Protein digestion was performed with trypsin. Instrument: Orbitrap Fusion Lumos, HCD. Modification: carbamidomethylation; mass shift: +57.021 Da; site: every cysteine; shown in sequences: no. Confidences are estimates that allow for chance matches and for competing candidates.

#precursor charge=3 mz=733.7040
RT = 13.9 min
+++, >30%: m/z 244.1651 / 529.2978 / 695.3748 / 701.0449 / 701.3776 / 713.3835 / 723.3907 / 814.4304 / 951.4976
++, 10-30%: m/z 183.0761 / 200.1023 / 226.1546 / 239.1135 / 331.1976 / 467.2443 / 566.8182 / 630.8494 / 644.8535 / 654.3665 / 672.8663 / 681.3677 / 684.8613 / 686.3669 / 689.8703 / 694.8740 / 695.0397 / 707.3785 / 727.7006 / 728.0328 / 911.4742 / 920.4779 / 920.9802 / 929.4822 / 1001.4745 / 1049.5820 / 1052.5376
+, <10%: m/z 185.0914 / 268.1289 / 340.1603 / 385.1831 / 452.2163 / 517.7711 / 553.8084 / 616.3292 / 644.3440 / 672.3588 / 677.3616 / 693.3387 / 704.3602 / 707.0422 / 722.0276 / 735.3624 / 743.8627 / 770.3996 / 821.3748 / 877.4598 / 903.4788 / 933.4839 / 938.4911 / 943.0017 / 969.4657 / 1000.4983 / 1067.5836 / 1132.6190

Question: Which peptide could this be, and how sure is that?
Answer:
* AQGQIRS[Phospho]PTKTHTPSPTSPK: confident, 99%

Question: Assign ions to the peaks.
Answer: 713.3835 y(7)+, 244.1651 y(2)+, 701.3776 precursor-H3PO4+++ M+1, 695.3748 y(7)-H2O+, 701.0449 precursor-H3PO4+++, 723.3907 b(7)-H3PO4+, 951.4976 y(9)+, 814.4304 y(8)+, 529.2978 y(5)+, 728.0328 precursor-NH3+++, 239.1135 b(3)-H2O+, 226.1546 y(2)-H2O+, 331.1976 y(3)+, 1049.5820 b(10)-H3PO4+, 727.7006 precursor-H2O+++, 200.1023 b(2)+, 654.3665 b(6)+, 467.2443 y(9)-H2O++, 929.4822 b(18)-H3PO4++, 694.8740 b(13)-H3PO4++, 183.0761 b(2)-NH3+, 689.8703 y(13)++, 1052.5376 y(10)+, 340.1603 internal THT, 969.4657 b(18)-H2O++, 1000.4983 y(18)++, 385.1831 b(4)+, 743.8627 b(13)++, 933.4839 y(9)-H2O+, 616.3292 y(6)+, 517.7711 y(10)-H2O++, 644.3440 b(12)-H3PO4++, 185.0914 internal PS, 693.3387 b(12)++